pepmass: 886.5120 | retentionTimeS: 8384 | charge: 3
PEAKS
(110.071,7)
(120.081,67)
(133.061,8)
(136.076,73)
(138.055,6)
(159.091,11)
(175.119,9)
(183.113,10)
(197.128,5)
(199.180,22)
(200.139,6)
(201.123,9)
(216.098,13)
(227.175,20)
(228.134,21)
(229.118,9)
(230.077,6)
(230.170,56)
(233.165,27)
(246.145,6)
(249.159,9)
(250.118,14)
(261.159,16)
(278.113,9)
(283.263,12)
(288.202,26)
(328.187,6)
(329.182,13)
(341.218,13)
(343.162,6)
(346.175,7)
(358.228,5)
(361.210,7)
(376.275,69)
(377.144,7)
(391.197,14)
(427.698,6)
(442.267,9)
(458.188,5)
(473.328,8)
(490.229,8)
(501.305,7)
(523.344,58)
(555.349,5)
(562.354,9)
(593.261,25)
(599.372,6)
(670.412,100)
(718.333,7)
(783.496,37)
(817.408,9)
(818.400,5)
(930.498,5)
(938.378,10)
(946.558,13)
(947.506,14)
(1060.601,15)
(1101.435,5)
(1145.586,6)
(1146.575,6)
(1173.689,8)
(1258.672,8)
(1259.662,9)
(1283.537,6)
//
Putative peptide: LFNDLDVLTNLILLNYIFFK(tmt), 99%
Modifications: a TMT 6/10/11-plex tag on K20; Chemical formula: C127[13C]4H202N25[15N]O32; Precursor error: +2.2 ppm; Share of listed intensity explained: 76%; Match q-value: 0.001; Organism: Bos taurus; Observed mass: 2656.514 Da; Stretches of unproven order: L1-F2, N3-D4, L5-D6, T9-N10
Peak annotations:
m/z 120.081: F immonium
m/z 136.076: Y immonium
m/z 199.180: int. LI-CO
m/z 200.139: int. NL-CO
m/z 201.123: int. DL-CO
m/z 216.098: int. TN
m/z 227.175: int. LI
m/z 228.134: int. NL
m/z 229.118: int. DL
m/z 230.077: int. ND
m/z 230.170: cleaved tag
m/z 233.165: a2
m/z 250.118: int. NY-CO
m/z 261.159: b2
m/z 278.113: int. NY
m/z 328.187: int. LDV
m/z 329.182: int. LTN
m/z 341.218: int. NLI
m/z 343.162: int. NDL
m/z 376.275: y1
m/z 377.144: int. FND
m/z 391.197: int. LNY
m/z 442.267: int. LTNL
m/z 458.188: int. NDLD
m/z 490.229: b4
m/z 523.344: y2
m/z 670.412: y3
m/z 718.333: b6
m/z 783.496: y4
m/z 817.408: b7
m/z 930.498: b8
m/z 946.558: y5
m/z 1060.601: y6
m/z 1145.586: b10
m/z 1173.689: y7
m/z 1258.672: b11

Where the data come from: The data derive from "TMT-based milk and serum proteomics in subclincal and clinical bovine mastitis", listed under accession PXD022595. Material from Bos taurus was analysed. Sample details: material: serum. The proteins underwent trypsin digestion. The mass spectrometer used for acquisition was Q Exactive.